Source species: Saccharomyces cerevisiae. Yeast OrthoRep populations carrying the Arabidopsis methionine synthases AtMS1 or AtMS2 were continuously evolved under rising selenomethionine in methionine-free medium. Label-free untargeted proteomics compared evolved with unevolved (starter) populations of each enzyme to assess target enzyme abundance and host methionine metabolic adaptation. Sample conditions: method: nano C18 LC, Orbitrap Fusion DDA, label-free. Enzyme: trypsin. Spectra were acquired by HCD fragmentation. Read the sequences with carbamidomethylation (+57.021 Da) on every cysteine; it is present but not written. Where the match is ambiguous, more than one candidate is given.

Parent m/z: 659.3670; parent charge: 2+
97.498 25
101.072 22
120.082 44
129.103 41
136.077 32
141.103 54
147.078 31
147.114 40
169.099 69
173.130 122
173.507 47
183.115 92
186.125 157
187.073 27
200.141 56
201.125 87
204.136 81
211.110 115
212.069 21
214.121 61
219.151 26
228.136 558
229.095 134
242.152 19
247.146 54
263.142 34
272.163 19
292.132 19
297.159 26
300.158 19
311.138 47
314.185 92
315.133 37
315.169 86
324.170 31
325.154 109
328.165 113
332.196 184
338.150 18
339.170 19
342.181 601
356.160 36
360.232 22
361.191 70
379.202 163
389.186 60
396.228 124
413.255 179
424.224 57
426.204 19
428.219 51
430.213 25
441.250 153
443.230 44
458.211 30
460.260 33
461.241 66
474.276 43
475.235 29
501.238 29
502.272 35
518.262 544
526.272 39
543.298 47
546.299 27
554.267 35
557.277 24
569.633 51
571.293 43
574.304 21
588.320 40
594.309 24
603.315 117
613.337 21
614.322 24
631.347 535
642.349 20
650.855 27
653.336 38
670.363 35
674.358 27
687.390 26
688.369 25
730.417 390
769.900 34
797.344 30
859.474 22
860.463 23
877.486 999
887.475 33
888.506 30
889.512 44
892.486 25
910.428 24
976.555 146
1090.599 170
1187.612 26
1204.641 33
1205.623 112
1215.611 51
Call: LNNVFVIGEQGK, very strong
Chemical formula: C59H96N16O18
Mass error: +8.0 ppm
Bonds covered: 11 of 11
Precursor neutral mass: 1316.719 Da
Residues whose order the peaks leave open: none
Peak assignments: 101.07 -> imm(Q); 120.08 -> imm(F); 129.10 -> y1-H2O+; 147.11 -> y1+; 186.13 -> y2-H2O+; 187.07 -> internal GE; 200.14 -> a2+; 204.14 -> y2+; 211.11 -> b2-NH3+; 214.12 -> internal NV; 219.15 -> internal VF-CO; 228.14 -> b2+; 229.10 -> internal NN; 247.15 -> internal VF; 300.16 -> internal IGE; 314.19 -> a3+; 315.13 -> internal GEQ; 315.17 -> y3-NH3+; 324.17 -> b3-H2O+; 325.15 -> b3-NH3+; 328.17 -> internal NNV; 332.20 -> y3+; 342.18 -> b3+; 360.23 -> internal FVI; 361.19 -> internal NVF; 413.26 -> a4+; 424.22 -> b4-NH3+; 428.22 -> internal IGEQ; 441.25 -> b4+; 443.23 -> y4-H2O+; 460.26 -> internal NVFV; 461.24 -> y4+; 475.24 -> internal NNVF; 501.24 -> y5-NH3+; 518.26 -> y5+; 571.29 -> b5-NH3+; 588.32 -> b5+; 594.31 -> y11-NH3++; 613.34 -> y6-H2O+; 614.32 -> y6-NH3+; 631.35 -> y6+; 650.86 -> precursor-NH3++; 670.36 -> b6-NH3+; 687.39 -> b6+; 730.42 -> y7+; 859.47 -> y8-H2O+; 860.46 -> y8-NH3+; 877.49 -> y8+; 976.56 -> y9+; 1090.60 -> y10+; 1187.61 -> y11-NH3+; 1204.64 -> y11+